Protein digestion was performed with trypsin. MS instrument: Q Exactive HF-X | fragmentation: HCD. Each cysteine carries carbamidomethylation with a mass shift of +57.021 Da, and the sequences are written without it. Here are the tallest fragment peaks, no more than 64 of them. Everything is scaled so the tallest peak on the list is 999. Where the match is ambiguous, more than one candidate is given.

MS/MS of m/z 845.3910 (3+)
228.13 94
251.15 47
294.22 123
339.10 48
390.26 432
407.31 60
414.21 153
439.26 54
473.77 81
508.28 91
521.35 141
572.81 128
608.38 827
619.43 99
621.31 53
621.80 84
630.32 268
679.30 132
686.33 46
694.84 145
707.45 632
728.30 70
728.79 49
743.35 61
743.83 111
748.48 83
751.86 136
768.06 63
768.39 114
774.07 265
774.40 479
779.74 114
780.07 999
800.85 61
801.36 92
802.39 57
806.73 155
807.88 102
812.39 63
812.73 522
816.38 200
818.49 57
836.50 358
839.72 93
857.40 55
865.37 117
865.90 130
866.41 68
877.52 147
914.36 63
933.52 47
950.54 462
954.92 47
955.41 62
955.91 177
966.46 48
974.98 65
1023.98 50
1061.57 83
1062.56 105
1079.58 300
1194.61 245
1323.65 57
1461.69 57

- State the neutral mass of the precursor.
  The calculation (m/z − 1.00728) × 3 returns 2533.151 Da.

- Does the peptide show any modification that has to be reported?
  Yes. Mods: a heavy SILAC label on R3, a SILAC label on K5, phosphorylation on S8, phosphorylation on S9 and a heavy SILAC label on R20.

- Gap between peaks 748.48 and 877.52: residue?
  They sit 129.04 apart, and that matches glutamate (E) (residue mass 129.04).

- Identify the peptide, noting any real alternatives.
  VQR[+6.0201]PK[+4.0251]EES[+79.9663]S[+79.9663]EDENEVSNILR[+6.0201] (prob. 0.99)

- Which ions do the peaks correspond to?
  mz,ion
294.22,y2 +LR[+6.0201]
407.31,y3 +I
521.35,y4 +N
608.38,y5 +S
707.45,y6 +V
836.50,y7 +E
950.54,y8 +N
1079.58,y9 +E
1194.61,y10 +D
1323.65,y11 +E
228.13,b2 +VQ
390.26,b3 +R[+6.0201]
619.43,b5 +PK[+4.0251]
748.48,b6 +E
877.52,b7 +E
439.26,b7++
728.30,b11++
914.36,b14++ +ENE
818.49,y7-H2O
933.52,y8-NH3
1061.57,y9-H2O
1062.56,y9-NH3
1023.98,y17-H3PO4++
473.77,b8-H3PO4++
621.80,b10-H3PO4++
679.30,b11-H3PO4++
743.83,b12-H3PO4++
800.85,b13-H3PO4++
865.37,b14-H3PO4++
812.73,precursor-H3PO4+++
839.72,precursor-NH3+++
801.36,b13-H3PO4++ iso1

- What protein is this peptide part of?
  OTU domain-containing protein 4 (OTUD4, Q01804), residues 1016 to 1035.

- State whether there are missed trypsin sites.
  No missed sites.

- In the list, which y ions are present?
  y2, y3, y4, y5, y6, y7, y8, y9, y10 and y11.

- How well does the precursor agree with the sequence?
  The calculated m/z comes out at 845.3886, for an error of +2.9 ppm.